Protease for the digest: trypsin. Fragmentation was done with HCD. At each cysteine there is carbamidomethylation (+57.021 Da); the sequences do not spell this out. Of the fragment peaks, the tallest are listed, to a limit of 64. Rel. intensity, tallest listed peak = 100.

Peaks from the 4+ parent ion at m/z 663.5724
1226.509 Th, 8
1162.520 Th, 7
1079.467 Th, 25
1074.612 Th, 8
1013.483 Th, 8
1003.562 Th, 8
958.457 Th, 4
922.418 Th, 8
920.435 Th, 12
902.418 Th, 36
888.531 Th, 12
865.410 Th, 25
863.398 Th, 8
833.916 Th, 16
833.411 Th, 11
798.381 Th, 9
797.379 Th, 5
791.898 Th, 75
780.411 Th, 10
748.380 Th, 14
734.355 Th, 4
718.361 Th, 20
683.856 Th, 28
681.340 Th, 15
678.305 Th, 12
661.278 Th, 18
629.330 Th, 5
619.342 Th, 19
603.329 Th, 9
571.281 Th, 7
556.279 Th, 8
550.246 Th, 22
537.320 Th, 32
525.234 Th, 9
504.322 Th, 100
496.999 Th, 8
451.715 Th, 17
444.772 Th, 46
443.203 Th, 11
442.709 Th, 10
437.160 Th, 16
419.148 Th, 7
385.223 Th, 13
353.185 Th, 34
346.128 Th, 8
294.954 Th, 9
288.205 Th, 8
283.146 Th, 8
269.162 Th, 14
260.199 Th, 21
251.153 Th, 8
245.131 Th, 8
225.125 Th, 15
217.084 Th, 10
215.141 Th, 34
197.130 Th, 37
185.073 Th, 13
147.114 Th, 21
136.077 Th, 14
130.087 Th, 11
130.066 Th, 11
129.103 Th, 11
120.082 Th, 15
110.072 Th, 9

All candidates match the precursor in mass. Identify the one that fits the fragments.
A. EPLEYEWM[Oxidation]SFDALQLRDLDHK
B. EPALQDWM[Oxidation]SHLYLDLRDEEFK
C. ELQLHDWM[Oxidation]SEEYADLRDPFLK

C
Match counts for b and y ions: 1 for A, 1 for B and 14 for C.

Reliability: high
Peak annotations: y4 504.32 | y13^2 791.90 | y7^2 444.77 | b3-H2O 353.19 | a2 215.14 | y11^2 683.86 | y14^2 865.41 | y2 260.20 | y1 147.11 | b6-H2O 718.36 | y5 619.34 | y14-CH4SO^2+i 833.92 | b2-H2O 225.13 | imm. F 120.08 | y12^2 748.38 | imm. Y 136.08 | internal DLR 385.22 | b16^3 678.31 | y7 888.53 | y1-H2O 129.10 | y14-CH4SO^2 833.41 | y1-NH3 130.09 | internal SE 217.08 | imm. H 110.07 | b5-H2O 603.33 | internal PF 245.13 | internal SEE 346.13 | y8 1003.56 | internal LH 251.15 | y9 1074.61 | y15^2 958.46